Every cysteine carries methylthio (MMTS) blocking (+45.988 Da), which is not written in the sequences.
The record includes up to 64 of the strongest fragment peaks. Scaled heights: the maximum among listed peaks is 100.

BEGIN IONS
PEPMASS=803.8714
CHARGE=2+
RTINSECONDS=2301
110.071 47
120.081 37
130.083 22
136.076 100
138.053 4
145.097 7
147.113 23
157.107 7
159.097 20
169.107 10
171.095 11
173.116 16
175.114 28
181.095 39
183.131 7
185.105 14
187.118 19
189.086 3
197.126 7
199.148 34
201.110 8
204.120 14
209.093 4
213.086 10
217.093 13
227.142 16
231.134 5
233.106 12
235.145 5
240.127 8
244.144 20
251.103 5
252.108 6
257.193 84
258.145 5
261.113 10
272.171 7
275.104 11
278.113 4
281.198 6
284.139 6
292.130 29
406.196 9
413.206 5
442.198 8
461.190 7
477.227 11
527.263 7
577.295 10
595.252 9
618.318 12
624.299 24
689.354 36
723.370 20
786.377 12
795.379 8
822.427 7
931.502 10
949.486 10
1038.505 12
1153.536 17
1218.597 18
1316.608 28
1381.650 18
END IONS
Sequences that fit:
- YQYNTDVVFASDGK: 99%
Elemental formula: C72H103N17O25; Monoisotopic mass: 1605.7311 Da
Peak identities: 120.081 (imm. F) | 136.076 (imm. Y) | 147.113 (y1) | 275.104 (b2-NH3) | 292.130 (b2) | 406.196 (y4) | 477.227 (y5) | 624.299 (y6) | 723.370 (y7) | 822.427 (y8) | 1038.505 (y10)

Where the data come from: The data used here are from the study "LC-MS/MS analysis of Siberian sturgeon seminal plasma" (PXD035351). The material is from Acipenser baerii. Sample conditions: material: seminal plasma; treatment: LH-RH injection. Digested with trypsin. Measurements were performed with Orbitrap Exploris 480 as the instrument.